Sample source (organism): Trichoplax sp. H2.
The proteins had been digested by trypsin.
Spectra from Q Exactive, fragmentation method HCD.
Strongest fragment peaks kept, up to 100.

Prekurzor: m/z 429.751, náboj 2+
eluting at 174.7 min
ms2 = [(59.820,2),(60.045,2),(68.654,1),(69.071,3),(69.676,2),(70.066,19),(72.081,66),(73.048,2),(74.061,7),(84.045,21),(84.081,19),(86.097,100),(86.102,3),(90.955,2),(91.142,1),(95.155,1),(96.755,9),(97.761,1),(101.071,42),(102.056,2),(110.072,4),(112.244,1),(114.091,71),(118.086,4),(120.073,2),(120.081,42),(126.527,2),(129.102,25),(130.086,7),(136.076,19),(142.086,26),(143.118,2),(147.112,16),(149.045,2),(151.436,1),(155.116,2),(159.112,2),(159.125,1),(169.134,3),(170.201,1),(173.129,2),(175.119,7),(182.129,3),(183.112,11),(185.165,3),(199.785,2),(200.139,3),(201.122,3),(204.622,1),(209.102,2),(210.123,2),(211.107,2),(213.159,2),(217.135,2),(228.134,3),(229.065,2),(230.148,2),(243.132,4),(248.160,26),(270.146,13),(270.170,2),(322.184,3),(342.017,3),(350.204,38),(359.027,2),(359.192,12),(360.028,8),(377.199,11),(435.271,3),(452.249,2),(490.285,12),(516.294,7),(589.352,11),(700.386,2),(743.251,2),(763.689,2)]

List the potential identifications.
[Acetyl]-VQVIETK (almost certain)

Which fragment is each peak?
Imm-V = 72.081, Imm-T = 74.061, Imm-E-H2O = 84.045, Imm-K-NH3 = 84.081, Imm-L/I = 86.097, Imm-Q = 101.071, Imm-E = 102.056, a1 = 114.091, y1-H2O = 129.102, y1-NH3 = 130.086, b1 = 142.086, y1 = 147.112, VI-CO internal = 185.165, QV-CO internal = 200.139, VI internal = 213.159, QV internal = 228.134, y2-H2O = 230.148, IE internal = 243.132, y2 = 248.160, b2 = 270.146, y6-H2O^2 = 350.204, y3-H2O = 359.192, y3 = 377.199, y4 = 490.285, y5 = 589.352, y6-NH3 = 700.386

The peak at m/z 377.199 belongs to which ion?
The peak at m/z 377.199 comes from y3, that is, the last 3 residues (ETK), charge 1+.

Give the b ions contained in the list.
b1 and b2.

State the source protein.
Thioredoxin (TRIADDRAFT_64378, B3SC05, Trichoplax adhaerens), residues 2 to 8.